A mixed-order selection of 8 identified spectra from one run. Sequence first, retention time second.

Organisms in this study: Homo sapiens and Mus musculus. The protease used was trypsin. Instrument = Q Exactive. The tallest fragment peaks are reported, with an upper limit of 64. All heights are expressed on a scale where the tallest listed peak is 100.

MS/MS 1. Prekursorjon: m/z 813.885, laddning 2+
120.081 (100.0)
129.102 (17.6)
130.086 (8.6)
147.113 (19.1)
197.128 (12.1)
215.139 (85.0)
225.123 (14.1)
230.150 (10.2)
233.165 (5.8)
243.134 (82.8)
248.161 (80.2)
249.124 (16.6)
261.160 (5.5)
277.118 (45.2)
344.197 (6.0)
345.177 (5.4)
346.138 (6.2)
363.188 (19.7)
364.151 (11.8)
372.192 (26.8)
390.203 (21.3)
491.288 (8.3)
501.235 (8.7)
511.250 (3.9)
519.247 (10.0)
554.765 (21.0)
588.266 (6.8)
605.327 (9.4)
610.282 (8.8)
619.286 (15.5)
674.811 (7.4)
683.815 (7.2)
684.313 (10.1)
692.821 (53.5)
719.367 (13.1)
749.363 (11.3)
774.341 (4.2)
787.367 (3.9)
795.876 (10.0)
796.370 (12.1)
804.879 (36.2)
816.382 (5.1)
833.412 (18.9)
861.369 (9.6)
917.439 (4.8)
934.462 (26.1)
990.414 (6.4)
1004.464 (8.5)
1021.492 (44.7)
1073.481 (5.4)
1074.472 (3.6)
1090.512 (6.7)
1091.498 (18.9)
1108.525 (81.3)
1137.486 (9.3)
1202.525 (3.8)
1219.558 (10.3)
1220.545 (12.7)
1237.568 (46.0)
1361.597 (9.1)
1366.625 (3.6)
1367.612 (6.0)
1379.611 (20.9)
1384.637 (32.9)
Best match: ELFESSTNNNKDTK (very high, 99%)
What each peak is:
120.081 (100.0) immonium F
129.102 (17.6) y1-H2O
130.086 (8.6) y1-NH3
147.113 (19.1) y1
197.128 (12.1) ?
215.139 (85.0) a2
225.123 (14.1) b2-H2O
230.150 (10.2) y2-H2O
233.165 (5.8) internal-LF-CO
243.134 (82.8) b2
248.161 (80.2) y2
249.124 (16.6) internal-FE-CO
261.160 (5.5) internal-LF
277.118 (45.2) internal-FE
344.197 (6.0) ?
345.177 (5.4) y3-H2O
346.138 (6.2) internal-FES-H2O
363.188 (19.7) y3
364.151 (11.8) internal-FES
372.192 (26.8) b3-H2O
390.203 (21.3) b3
491.288 (8.3) ?
501.235 (8.7) b4-H2O
511.250 (3.9) y9^2
519.247 (10.0) b4
554.765 (21.0) y10^2
588.266 (6.8) b5-H2O
605.327 (9.4) y5
610.282 (8.8) y11-H2O^2
619.286 (15.5) y11^2
674.811 (7.4) ?
683.815 (7.2) y12-H2O^2
684.313 (10.1) y12-NH3^2
692.821 (53.5) y12^2
719.367 (13.1) y6
749.363 (11.3) y13^2
774.341 (4.2) ?
787.367 (3.9) ?
795.876 (10.0) ?
796.370 (12.1) ?
804.879 (36.2) precursor-H2O^2
816.382 (5.1) y7-NH3
833.412 (18.9) y7
861.369 (9.6) ?
917.439 (4.8) y8-NH3
934.462 (26.1) y8
990.414 (6.4) ?
1004.464 (8.5) y9-NH3
1021.492 (44.7) y9
1073.481 (5.4) ?
1074.472 (3.6) ?
1090.512 (6.7) y10-H2O
1091.498 (18.9) y10-NH3
1108.525 (81.3) y10
1137.486 (9.3) ?
1202.525 (3.8) ?
1219.558 (10.3) y11-H2O
1220.545 (12.7) y11-NH3
1237.568 (46.0) y11
1361.597 (9.1) b12-H2O
1366.625 (3.6) y12-H2O
1367.612 (6.0) y12-NH3
1379.611 (20.9) b12
1384.637 (32.9) y12
tR = 38.7 min

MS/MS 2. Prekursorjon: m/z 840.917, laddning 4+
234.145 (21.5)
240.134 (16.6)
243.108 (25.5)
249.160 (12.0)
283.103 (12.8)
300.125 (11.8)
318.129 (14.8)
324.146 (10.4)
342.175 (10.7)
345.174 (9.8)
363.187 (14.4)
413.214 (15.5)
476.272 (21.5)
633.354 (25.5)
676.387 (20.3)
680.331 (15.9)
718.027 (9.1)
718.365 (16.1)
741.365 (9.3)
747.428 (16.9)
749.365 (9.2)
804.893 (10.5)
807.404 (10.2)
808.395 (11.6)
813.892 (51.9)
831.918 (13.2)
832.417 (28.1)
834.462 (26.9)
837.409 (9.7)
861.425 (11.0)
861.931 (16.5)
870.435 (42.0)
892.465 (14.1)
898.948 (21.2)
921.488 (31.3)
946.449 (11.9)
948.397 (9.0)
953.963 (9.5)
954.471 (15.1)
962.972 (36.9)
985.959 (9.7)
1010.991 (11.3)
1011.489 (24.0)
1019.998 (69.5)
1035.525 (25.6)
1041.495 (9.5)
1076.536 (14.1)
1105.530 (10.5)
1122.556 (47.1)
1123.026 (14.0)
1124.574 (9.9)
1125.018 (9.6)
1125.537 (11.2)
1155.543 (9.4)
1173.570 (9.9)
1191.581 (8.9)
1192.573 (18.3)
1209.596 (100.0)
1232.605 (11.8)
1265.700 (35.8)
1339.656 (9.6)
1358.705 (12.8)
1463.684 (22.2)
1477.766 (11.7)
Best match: EKTGQEYKPGNPPAEIGQNISSNSSASILESK (very high, 99%)
What each peak is:
234.145 (21.5) y2
240.134 (16.6) b2-H2O
243.108 (25.5) internal-QN
249.160 (12.0) ?
283.103 (12.8) ?
300.125 (11.8) ?
318.129 (14.8) ?
324.146 (10.4) ?
342.175 (10.7) ?
345.174 (9.8) y3-H2O
363.187 (14.4) y3
413.214 (15.5) internal-IGQN
476.272 (21.5) y4
633.354 (25.5) ?
676.387 (20.3) y6
680.331 (15.9) b19^3
718.027 (9.1) b20^3
718.365 (16.1) b20^3 M+1
741.365 (9.3) ?
747.428 (16.9) y7
749.365 (9.2) b14^2
804.893 (10.5) b15-H2O^2
807.404 (10.2) ?
808.395 (11.6) ?
813.892 (51.9) b15^2
831.918 (13.2) ?
832.417 (28.1) ?
834.462 (26.9) y8
837.409 (9.7) ?
861.425 (11.0) b16-H2O^2
861.931 (16.5) b16-H2O^2 M+1
870.435 (42.0) b16^2
892.465 (14.1) ?
898.948 (21.2) b17^2
921.488 (31.3) y9
946.449 (11.9) ?
948.397 (9.0) ?
953.963 (9.5) b18-H2O^2
954.471 (15.1) b18-H2O^2 M+1
962.972 (36.9) b18^2
985.959 (9.7) ?
1010.991 (11.3) b19-H2O^2
1011.489 (24.0) b19-NH3^2
1019.998 (69.5) b19^2
1035.525 (25.6) y10
1041.495 (9.5) ?
1076.536 (14.1) b20^2
1105.530 (10.5) y11-NH3
1122.556 (47.1) y11
1123.026 (14.0) ?
1124.574 (9.9) ?
1125.018 (9.6) ?
1125.537 (11.2) ?
1155.543 (9.4) ?
1173.570 (9.9) ?
1191.581 (8.9) y12-H2O
1192.573 (18.3) y12-NH3
1209.596 (100.0) y12
1232.605 (11.8) ?
1265.700 (35.8) ?
1339.656 (9.6) ?
1358.705 (12.8) ?
1463.684 (22.2) ?
1477.766 (11.7) ?
tR = 90.7 min

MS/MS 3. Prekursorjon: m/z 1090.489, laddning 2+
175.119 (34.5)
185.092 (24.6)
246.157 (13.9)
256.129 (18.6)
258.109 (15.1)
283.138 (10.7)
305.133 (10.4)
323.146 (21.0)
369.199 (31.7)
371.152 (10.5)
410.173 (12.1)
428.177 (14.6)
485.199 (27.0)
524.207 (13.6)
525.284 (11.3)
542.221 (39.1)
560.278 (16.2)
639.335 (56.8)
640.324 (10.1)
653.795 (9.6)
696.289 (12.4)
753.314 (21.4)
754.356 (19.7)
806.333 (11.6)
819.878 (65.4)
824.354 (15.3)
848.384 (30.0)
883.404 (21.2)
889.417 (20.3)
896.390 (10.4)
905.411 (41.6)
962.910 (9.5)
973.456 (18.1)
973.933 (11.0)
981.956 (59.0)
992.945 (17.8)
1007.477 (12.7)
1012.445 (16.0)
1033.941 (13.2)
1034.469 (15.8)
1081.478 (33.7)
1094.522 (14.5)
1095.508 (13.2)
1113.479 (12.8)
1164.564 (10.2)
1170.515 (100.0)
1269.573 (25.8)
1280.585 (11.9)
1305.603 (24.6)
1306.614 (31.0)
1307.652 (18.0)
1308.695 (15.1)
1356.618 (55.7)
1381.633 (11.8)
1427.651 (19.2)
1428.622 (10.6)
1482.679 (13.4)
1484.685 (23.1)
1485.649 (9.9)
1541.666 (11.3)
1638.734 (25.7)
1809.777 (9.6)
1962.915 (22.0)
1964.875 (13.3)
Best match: [Acetyl]-AAADGGGPGGASVGTEEDGGGVGHR (very high, 99%)
What each peak is:
175.119 (34.5) y1
185.092 (24.6) b2
246.157 (13.9) ?
256.129 (18.6) b3
258.109 (15.1) internal-AAD
283.138 (10.7) internal-PGGA
305.133 (10.4) ?
323.146 (21.0) ?
369.199 (31.7) y3
371.152 (10.5) b4
410.173 (12.1) b5-H2O
428.177 (14.6) b5
485.199 (27.0) b6
524.207 (13.6) b7-H2O
525.284 (11.3) y5
542.221 (39.1) b7
560.278 (16.2) ?
639.335 (56.8) y7
640.324 (10.1) ?
653.795 (9.6) ?
696.289 (12.4) b9
753.314 (21.4) b10
754.356 (19.7) y8
806.333 (11.6) b11-H2O
819.878 (65.4) y18^2
824.354 (15.3) b11
848.384 (30.0) y19^2
883.404 (21.2) y9
889.417 (20.3) ?
896.390 (10.4) y21-H2O^2
905.411 (41.6) y21^2
962.910 (9.5) y22^2
973.456 (18.1) ?
973.933 (11.0) ?
981.956 (59.0) ?
992.945 (17.8) ?
1007.477 (12.7) ?
1012.445 (16.0) y10
1033.941 (13.2) y24^2
1034.469 (15.8) ?
1081.478 (33.7) precursor-H2O^2
1094.522 (14.5) ?
1095.508 (13.2) ?
1113.479 (12.8) y11
1164.564 (10.2) ?
1170.515 (100.0) y12
1269.573 (25.8) y13
1280.585 (11.9) ?
1305.603 (24.6) ?
1306.614 (31.0) ?
1307.652 (18.0) ?
1308.695 (15.1) ?
1356.618 (55.7) y14
1381.633 (11.8) ?
1427.651 (19.2) y15
1428.622 (10.6) ?
1482.679 (13.4) ?
1484.685 (23.1) y16
1485.649 (9.9) ?
1541.666 (11.3) y17
1638.734 (25.7) y18
1809.777 (9.6) y21
1962.915 (22.0) ?
1964.875 (13.3) ?
tR = 64.5 min

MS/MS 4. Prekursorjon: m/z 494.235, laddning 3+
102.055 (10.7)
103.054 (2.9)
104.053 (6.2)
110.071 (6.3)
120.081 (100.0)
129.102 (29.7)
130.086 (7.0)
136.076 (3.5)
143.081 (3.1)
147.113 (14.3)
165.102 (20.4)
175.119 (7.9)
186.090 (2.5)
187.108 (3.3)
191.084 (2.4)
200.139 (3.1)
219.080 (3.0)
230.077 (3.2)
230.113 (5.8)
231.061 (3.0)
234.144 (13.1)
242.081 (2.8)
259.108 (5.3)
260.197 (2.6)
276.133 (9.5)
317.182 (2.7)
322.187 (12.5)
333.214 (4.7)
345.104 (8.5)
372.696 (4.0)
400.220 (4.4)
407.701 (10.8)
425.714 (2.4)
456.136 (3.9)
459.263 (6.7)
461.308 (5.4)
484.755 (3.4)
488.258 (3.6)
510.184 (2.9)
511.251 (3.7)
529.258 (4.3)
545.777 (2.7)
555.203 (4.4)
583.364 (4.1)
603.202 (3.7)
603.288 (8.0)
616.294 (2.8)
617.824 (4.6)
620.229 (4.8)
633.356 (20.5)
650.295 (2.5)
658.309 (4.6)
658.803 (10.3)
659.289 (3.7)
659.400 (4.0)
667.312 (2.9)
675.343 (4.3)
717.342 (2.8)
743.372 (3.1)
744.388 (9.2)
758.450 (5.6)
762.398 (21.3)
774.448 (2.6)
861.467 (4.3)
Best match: FQDDNVEGDKVSK (very high, 99%)
What each peak is:
102.055 (10.7) immonium E
103.054 (2.9) ?
104.053 (6.2) ?
110.071 (6.3) ?
120.081 (100.0) immonium F
129.102 (29.7) y1-H2O
130.086 (7.0) y1-NH3
136.076 (3.5) ?
143.081 (3.1) ?
147.113 (14.3) y1
165.102 (20.4) ?
175.119 (7.9) ?
186.090 (2.5) ?
187.108 (3.3) internal-VS
191.084 (2.4) ?
200.139 (3.1) ?
219.080 (3.0) ?
230.077 (3.2) internal-DN
230.113 (5.8) ?
231.061 (3.0) internal-DD
234.144 (13.1) y2
242.081 (2.8) ?
259.108 (5.3) b2-NH3
260.197 (2.6) ?
276.133 (9.5) b2
317.182 (2.7) y6^2
322.187 (12.5) ?
333.214 (4.7) y3
345.104 (8.5) internal-DDN
372.696 (4.0) y7-H2O^2
400.220 (4.4) internal-GDKV
407.701 (10.8) ?
425.714 (2.4) ?
456.136 (3.9) ?
459.263 (6.7) ?
461.308 (5.4) y4
484.755 (3.4) ?
488.258 (3.6) y9^2
510.184 (2.9) ?
511.251 (3.7) ?
529.258 (4.3) ?
545.777 (2.7) y10^2
555.203 (4.4) ?
583.364 (4.1) ?
603.202 (3.7) b5-NH3
603.288 (8.0) y11^2
616.294 (2.8) ?
617.824 (4.6) ?
620.229 (4.8) b5
633.356 (20.5) y6
650.295 (2.5) ?
658.309 (4.6) y12-H2O^2
658.803 (10.3) ?
659.289 (3.7) b12-NH3^2
659.400 (4.0) ?
667.312 (2.9) y12^2
675.343 (4.3) ?
717.342 (2.8) ?
743.372 (3.1) ?
744.388 (9.2) y7-H2O
758.450 (5.6) ?
762.398 (21.3) y7
774.448 (2.6) ?
861.467 (4.3) y8
tR = 40.8 min

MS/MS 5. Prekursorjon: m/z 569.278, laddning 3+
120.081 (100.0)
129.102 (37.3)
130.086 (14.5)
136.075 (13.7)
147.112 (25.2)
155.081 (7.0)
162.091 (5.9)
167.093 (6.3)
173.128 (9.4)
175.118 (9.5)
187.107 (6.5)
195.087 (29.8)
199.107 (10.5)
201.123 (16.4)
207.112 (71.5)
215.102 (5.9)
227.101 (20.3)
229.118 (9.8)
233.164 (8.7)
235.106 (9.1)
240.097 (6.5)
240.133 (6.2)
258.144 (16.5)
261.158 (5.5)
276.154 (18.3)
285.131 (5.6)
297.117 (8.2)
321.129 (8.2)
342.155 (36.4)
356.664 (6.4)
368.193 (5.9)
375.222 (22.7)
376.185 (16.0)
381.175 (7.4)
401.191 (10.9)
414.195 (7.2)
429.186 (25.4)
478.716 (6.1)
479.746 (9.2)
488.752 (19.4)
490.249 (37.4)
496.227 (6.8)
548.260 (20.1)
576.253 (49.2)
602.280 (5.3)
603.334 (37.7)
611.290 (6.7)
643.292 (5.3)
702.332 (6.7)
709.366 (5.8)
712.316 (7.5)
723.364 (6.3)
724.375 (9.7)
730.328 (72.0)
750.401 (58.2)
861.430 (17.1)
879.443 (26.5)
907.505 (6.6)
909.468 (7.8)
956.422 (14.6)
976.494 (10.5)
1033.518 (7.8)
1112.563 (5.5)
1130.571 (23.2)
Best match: SFGHFPGPEFLDVEK (very high, 99%)
What each peak is:
120.081 (100.0) immonium F
129.102 (37.3) y1-H2O
130.086 (14.5) y1-NH3
136.075 (13.7) ?
147.112 (25.2) y1
155.081 (7.0) internal-PG
162.091 (5.9) ?
167.093 (6.3) internal-GH-CO
173.128 (9.4) ?
175.118 (9.5) ?
187.107 (6.5) internal-DV-CO
195.087 (29.8) internal-GH
199.107 (10.5) internal-PE-CO
201.123 (16.4) internal-LD-CO
207.112 (71.5) a2
215.102 (5.9) internal-DV
227.101 (20.3) internal-PE
229.118 (9.8) internal-LD
233.164 (8.7) internal-FL-CO
235.106 (9.1) b2
240.097 (6.5) ?
240.133 (6.2) ?
258.144 (16.5) y2-H2O
261.158 (5.5) internal-FL
276.154 (18.3) y2
285.131 (5.6) internal-HF
297.117 (8.2) ?
321.129 (8.2) ?
342.155 (36.4) internal-FGH
356.664 (6.4) b7-H2O^2
368.193 (5.9) ?
375.222 (22.7) y3
376.185 (16.0) internal-FLD
381.175 (7.4) internal-PGPE
401.191 (10.9) a4
414.195 (7.2) b8^2
429.186 (25.4) b4
478.716 (6.1) b9^2
479.746 (9.2) y8-H2O^2
488.752 (19.4) y8^2
490.249 (37.4) y4
496.227 (6.8) ?
548.260 (20.1) a5
576.253 (49.2) b5
602.280 (5.3) internal-PEFLD
603.334 (37.7) y5
611.290 (6.7) ?
643.292 (5.3) ?
702.332 (6.7) a7
709.366 (5.8) ?
712.316 (7.5) b7-H2O
723.364 (6.3) ?
724.375 (9.7) ?
730.328 (72.0) b7
750.401 (58.2) y6
861.430 (17.1) y7-H2O
879.443 (26.5) y7
907.505 (6.6) ?
909.468 (7.8) ?
956.422 (14.6) b9
976.494 (10.5) y8
1033.518 (7.8) y9
1112.563 (5.5) y10-H2O
1130.571 (23.2) y10
tR = 119.5 min

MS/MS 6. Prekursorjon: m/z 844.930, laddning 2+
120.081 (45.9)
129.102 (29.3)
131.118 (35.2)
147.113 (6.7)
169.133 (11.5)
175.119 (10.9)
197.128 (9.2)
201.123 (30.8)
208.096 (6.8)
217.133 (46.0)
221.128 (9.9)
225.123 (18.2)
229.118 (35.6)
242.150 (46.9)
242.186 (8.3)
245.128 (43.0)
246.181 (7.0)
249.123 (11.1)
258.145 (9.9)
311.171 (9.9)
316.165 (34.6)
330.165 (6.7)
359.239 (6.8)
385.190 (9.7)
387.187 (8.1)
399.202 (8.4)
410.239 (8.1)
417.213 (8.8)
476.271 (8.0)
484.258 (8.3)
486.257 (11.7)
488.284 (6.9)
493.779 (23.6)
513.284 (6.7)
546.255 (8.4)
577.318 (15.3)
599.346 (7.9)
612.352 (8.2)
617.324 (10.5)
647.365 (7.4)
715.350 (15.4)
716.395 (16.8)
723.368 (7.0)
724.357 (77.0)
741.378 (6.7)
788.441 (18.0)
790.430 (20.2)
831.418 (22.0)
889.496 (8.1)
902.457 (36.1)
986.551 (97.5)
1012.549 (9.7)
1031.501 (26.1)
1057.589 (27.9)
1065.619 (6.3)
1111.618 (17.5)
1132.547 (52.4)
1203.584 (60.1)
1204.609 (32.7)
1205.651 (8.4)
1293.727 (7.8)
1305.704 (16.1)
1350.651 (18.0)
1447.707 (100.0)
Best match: LQPFATEADVEEALR (very high, 99%)
What each peak is:
120.081 (45.9) immonium F
129.102 (29.3) ?
131.118 (35.2) ?
147.113 (6.7) ?
169.133 (11.5) ?
175.119 (10.9) y1
197.128 (9.2) ?
201.123 (30.8) internal-VE-CO
208.096 (6.8) ?
217.133 (46.0) internal-PF-CO
221.128 (9.9) ?
225.123 (18.2) b2-NH3
229.118 (35.6) internal-VE
242.150 (46.9) b2
242.186 (8.3) ?
245.128 (43.0) internal-PF
246.181 (7.0) ?
249.123 (11.1) ?
258.145 (9.9) ?
311.171 (9.9) ?
316.165 (34.6) internal-PFA
330.165 (6.7) ?
359.239 (6.8) y3
385.190 (9.7) ?
387.187 (8.1) ?
399.202 (8.4) ?
410.239 (8.1) ?
417.213 (8.8) internal-PFAT
476.271 (8.0) ?
484.258 (8.3) ?
486.257 (11.7) ?
488.284 (6.9) y4
493.779 (23.6) ?
513.284 (6.7) ?
546.255 (8.4) internal-PFATE
577.318 (15.3) ?
599.346 (7.9) ?
612.352 (8.2) ?
617.324 (10.5) y5
647.365 (7.4) ?
715.350 (15.4) y13-H2O^2
716.395 (16.8) y6
723.368 (7.0) ?
724.357 (77.0) y13^2
741.378 (6.7) ?
788.441 (18.0) ?
790.430 (20.2) ?
831.418 (22.0) y7
889.496 (8.1) ?
902.457 (36.1) y8
986.551 (97.5) ?
1012.549 (9.7) ?
1031.501 (26.1) y9
1057.589 (27.9) ?
1065.619 (6.3) ?
1111.618 (17.5) ?
1132.547 (52.4) y10
1203.584 (60.1) y11
1204.609 (32.7) ?
1205.651 (8.4) ?
1293.727 (7.8) ?
1305.704 (16.1) ?
1350.651 (18.0) y12
1447.707 (100.0) y13
tR = 126.2 min

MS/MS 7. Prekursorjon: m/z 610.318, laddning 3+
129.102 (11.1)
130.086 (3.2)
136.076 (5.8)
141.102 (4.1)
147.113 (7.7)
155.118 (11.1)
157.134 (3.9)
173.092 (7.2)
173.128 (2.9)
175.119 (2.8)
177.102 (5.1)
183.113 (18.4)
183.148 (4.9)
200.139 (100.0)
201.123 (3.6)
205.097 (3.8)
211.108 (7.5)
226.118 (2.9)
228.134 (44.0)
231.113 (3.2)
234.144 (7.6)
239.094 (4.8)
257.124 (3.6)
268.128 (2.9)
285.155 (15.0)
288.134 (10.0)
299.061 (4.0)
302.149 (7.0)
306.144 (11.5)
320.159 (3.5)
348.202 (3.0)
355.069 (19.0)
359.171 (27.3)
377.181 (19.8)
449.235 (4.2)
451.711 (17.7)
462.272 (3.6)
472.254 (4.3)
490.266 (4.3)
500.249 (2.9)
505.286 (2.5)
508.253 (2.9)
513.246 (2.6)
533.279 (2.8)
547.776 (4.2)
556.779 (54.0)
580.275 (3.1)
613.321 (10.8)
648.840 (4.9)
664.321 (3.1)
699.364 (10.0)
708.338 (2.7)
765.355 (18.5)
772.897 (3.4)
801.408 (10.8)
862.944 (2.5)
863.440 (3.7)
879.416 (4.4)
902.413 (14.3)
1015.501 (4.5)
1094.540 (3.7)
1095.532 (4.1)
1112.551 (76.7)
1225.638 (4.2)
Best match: NLGFTAIPLHGQMSQSK (very high, 99%)
What each peak is:
129.102 (11.1) y1-H2O
130.086 (3.2) y1-NH3
136.076 (5.8) ?
141.102 (4.1) ?
147.113 (7.7) y1
155.118 (11.1) ?
157.134 (3.9) ?
173.092 (7.2) y3-NH3^2
173.128 (2.9) ?
175.119 (2.8) ?
177.102 (5.1) internal-GF-CO
183.113 (18.4) ?
183.148 (4.9) ?
200.139 (100.0) a2
201.123 (3.6) ?
205.097 (3.8) internal-GF
211.108 (7.5) b2-NH3
226.118 (2.9) ?
228.134 (44.0) b2
231.113 (3.2) ?
234.144 (7.6) y2
239.094 (4.8) ?
257.124 (3.6) ?
268.128 (2.9) b3-NH3
285.155 (15.0) b3
288.134 (10.0) internal-GFT-H2O
299.061 (4.0) ?
302.149 (7.0) internal-FTA-H2O
306.144 (11.5) internal-GFT
320.159 (3.5) internal-FTA
348.202 (3.0) internal-PLH
355.069 (19.0) ?
359.171 (27.3) ?
377.181 (19.8) internal-GFTA
449.235 (4.2) y4
451.711 (17.7) y8^2
462.272 (3.6) ?
472.254 (4.3) ?
490.266 (4.3) ?
500.249 (2.9) ?
505.286 (2.5) ?
508.253 (2.9) y9^2
513.246 (2.6) ?
533.279 (2.8) internal-PLHGQ
547.776 (4.2) y10-H2O^2
556.779 (54.0) y10^2
580.275 (3.1) y5
613.321 (10.8) y11^2
648.840 (4.9) y12^2
664.321 (3.1) internal-PLHGQM
699.364 (10.0) y13^2
708.338 (2.7) y6
765.355 (18.5) y7
772.897 (3.4) y14^2
801.408 (10.8) y15^2
862.944 (2.5) ?
863.440 (3.7) ?
879.416 (4.4) ?
902.413 (14.3) y8
1015.501 (4.5) y9
1094.540 (3.7) y10-H2O
1095.532 (4.1) y10-NH3
1112.551 (76.7) y10
1225.638 (4.2) y11
tR = 94.9 min

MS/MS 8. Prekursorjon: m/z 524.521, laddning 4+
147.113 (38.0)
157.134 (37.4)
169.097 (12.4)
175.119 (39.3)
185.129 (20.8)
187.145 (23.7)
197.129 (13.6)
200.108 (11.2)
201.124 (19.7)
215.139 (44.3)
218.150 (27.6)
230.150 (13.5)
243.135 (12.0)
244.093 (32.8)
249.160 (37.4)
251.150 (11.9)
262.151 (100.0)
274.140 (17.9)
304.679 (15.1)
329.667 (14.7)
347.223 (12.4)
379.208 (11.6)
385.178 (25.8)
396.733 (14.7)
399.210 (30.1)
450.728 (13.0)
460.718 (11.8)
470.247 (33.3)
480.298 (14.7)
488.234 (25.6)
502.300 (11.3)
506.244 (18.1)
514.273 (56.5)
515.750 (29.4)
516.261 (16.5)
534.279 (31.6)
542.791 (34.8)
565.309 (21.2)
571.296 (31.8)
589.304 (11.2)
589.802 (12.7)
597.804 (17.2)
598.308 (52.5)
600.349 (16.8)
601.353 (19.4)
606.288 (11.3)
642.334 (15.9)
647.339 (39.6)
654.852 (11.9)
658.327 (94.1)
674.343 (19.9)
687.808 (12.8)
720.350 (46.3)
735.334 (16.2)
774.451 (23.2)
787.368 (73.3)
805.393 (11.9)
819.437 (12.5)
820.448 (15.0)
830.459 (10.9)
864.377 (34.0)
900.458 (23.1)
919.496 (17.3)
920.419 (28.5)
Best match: TKLHQLSGSDQLESTAHSR (very high, 99%)
What each peak is:
147.113 (38.0) ?
157.134 (37.4) ?
169.097 (12.4) ?
175.119 (39.3) y1
185.129 (20.8) ?
187.145 (23.7) ?
197.129 (13.6) ?
200.108 (11.2) y3^2
201.124 (19.7) internal-LS
215.139 (44.3) internal-LE-CO
218.150 (27.6) ?
230.150 (13.5) b2
243.135 (12.0) internal-LE
244.093 (32.8) internal-DQ
249.160 (37.4) ?
251.150 (11.9) internal-LH
262.151 (100.0) y2
274.140 (17.9) ?
304.679 (15.1) b5^2
329.667 (14.7) y6^2
347.223 (12.4) ?
379.208 (11.6) internal-LHQ
385.178 (25.8) ?
396.733 (14.7) ?
399.210 (30.1) y3
450.728 (13.0) y8^2
460.718 (11.8) ?
470.247 (33.3) y4
480.298 (14.7) b4
488.234 (25.6) ?
502.300 (11.3) ?
506.244 (18.1) y9-NH3^2
514.273 (56.5) ?
515.750 (29.4) ?
516.261 (16.5) ?
534.279 (31.6) b10^2
542.791 (34.8) ?
565.309 (21.2) ?
571.296 (31.8) y5
589.304 (11.2) b11-H2O^2
589.802 (12.7) b11-H2O^2 M+1
597.804 (17.2) ?
598.308 (52.5) b11^2
600.349 (16.8) ?
601.353 (19.4) ?
606.288 (11.3) ?
642.334 (15.9) ?
647.339 (39.6) ?
654.852 (11.9) b12^2
658.327 (94.1) y6
674.343 (19.9) ?
687.808 (12.8) ?
720.350 (46.3) ?
735.334 (16.2) ?
774.451 (23.2) ?
787.368 (73.3) y7
805.393 (11.9) ?
819.437 (12.5) ?
820.448 (15.0) ?
830.459 (10.9) ?
864.377 (34.0) ?
900.458 (23.1) y8
919.496 (17.3) ?
920.419 (28.5) ?
tR = 47.5 min